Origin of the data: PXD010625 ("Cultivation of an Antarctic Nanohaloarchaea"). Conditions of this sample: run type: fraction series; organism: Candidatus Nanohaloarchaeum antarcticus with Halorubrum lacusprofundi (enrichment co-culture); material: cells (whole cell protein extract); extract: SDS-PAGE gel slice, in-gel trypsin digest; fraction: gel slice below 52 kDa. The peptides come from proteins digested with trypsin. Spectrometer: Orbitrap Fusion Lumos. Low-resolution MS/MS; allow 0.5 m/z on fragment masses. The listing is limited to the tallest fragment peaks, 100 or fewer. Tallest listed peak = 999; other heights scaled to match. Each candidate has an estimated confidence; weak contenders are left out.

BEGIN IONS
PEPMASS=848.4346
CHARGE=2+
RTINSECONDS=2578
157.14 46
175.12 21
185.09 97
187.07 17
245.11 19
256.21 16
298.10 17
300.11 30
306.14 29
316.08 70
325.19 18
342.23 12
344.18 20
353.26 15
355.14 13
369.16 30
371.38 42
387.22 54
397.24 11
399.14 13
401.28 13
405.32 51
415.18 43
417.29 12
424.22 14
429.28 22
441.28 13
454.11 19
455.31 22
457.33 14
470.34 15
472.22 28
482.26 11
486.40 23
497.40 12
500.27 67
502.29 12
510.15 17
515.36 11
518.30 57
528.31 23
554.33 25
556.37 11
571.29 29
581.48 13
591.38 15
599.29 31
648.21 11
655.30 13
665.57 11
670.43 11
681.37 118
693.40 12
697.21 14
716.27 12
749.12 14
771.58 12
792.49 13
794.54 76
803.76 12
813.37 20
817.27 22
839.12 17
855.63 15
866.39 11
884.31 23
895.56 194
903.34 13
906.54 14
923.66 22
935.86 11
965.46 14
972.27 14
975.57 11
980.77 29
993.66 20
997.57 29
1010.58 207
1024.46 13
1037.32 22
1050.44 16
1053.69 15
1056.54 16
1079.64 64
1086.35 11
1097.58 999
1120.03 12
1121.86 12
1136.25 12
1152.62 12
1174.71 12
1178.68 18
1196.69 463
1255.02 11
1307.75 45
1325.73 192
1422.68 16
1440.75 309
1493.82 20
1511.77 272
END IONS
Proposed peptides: {"ALADEVSDTLYLVMR": "99%"}
Explained intensity: 73%
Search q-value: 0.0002
Measured neutral mass: 1694.855 Da
Residues whose order the peaks leave open: A1-L2
What each peak is: y9 1097.58 | y10 1196.69 | y12 1440.75 | y13 1511.77 | y8 1010.58 | y7 895.56 | y11 1325.73 | y5 681.37 | b2 185.09 | y6 794.54 | b5 500.27 | y9-H2O 1079.64 | y4 518.30 | y3-H2O 387.22 | y3 405.32 | y11-H2O 1307.75 | b4 371.38 | b6 599.29 | b10-H2O 997.57 | a6 571.29 | y2 306.14 | a5 472.22 | b9-H2O 884.31 | y1 175.12